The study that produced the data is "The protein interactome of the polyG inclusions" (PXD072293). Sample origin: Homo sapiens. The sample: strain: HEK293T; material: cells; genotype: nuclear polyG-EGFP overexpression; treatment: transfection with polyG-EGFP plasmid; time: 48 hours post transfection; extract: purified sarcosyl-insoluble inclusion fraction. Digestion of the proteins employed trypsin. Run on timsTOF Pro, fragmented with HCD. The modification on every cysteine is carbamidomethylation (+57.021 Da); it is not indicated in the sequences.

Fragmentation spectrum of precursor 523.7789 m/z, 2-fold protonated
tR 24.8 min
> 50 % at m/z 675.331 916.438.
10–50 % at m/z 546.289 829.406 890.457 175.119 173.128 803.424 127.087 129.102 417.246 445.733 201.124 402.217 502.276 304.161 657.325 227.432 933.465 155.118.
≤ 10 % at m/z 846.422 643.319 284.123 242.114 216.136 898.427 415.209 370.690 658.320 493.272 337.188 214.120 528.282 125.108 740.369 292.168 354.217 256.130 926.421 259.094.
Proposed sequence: no confident match
Measured neutral mass: 1045.543 Da